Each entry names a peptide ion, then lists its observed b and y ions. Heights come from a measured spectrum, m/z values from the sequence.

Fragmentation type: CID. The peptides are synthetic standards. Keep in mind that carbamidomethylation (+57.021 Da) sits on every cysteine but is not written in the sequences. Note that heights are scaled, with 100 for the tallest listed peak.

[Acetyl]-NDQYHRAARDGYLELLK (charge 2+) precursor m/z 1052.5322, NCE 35
373.28 2 y3
400.15 1 b3
499.73 5 b8 2+
502.32 2 y4
563.21 3 b4
577.78 4 b9 2+
615.41 2 y5
635.29 26 b10 2+
700.27 3 b5
745.33 5 b12 2+
771.43 5 y13 2+
778.47 2 y6
801.87 5 b13 2+
835.49 55 y7
852.96 29 y14 2+
856.37 6 b6
866.40 53 b14 2+
916.99 100 y15 2+
922.94 17 b15 2+
927.41 3 b7
950.52 8 y8
974.51 4 y16 2+
979.48 68 b16 2+
998.44 9 b8
1106.62 2 y9
1154.54 7 b9
1177.66 2 y10
1248.69 8 y11
1269.57 23 b10

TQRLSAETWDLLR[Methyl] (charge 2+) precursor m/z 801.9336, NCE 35
302.22 5 y2
386.21 6 b3
393.71 3 b7 2+
409.23 2 y6 2+
415.30 53 y3
444.23 3 b8 2+
499.30 3 b4
509.27 2 y8 2+
530.33 13 y4
552.79 3 y9 2+
586.33 11 b5
594.79 9 b10 2+
609.33 4 y10 2+
651.33 4 b11 2+
657.37 9 b6
687.38 18 y11 2+
707.87 5 b12 2+
716.41 15 y5
751.41 10 y12 2+
786.41 35 b7
817.46 20 y6
887.46 4 b8
946.50 14 y7
1017.54 16 y8
1073.54 19 b9
1104.57 20 y9
1188.56 100 b10
1217.65 23 y10
1301.65 15 b11
1373.75 1 y11
1414.73 29 b12

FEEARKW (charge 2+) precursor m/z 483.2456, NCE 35
205.10 12 y1
277.12 44 b2
280.67 1 y4 2+
317.15 1 b5 2+
333.19 3 y2
345.19 27 y5 2+
381.20 4 b6 2+
406.16 12 b3
409.71 25 y6 2+
477.20 38 b4
489.29 4 y3
560.33 33 y4
633.30 9 b5
689.37 100 y5
761.39 41 b6
818.42 11 y6

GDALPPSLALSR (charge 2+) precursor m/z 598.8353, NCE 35
175.12 3 y1
244.09 7 b3
262.15 2 y2
357.18 8 b4
375.24 66 y3
446.27 100 y4
454.23 10 b5
477.29 5 y9 2+
512.81 3 y10 2+
551.28 48 b6
559.36 78 y5
570.32 54 y11 2+
638.31 64 b7
743.44 19 y7
751.40 72 b8
822.44 44 b9
840.49 6 y8
953.58 8 y9
1022.55 5 b11

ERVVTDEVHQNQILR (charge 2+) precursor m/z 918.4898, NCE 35
286.15 1 b2
484.29 1 b4
529.35 1 y4
533.27 1 b9 2+
585.34 3 b5
597.30 3 b10 2+
626.33 3 y10 2+
643.39 5 y5
654.32 3 b11 2+
676.85 3 y11 2+
700.36 79 b6
718.35 10 b12 2+
771.45 10 y6
774.89 5 b13 2+
775.92 3 y13 2+
829.41 13 b7
831.43 8 b14 2+
853.97 84 y14 2+
908.51 29 y7
928.47 3 b8
1007.57 14 y8
1065.53 9 b9
1136.62 100 y9
1193.59 3 b10
1251.64 6 y10
1307.63 3 b11
1352.69 5 y11
1451.76 4 y12
1550.83 10 y13
1661.86 8 b14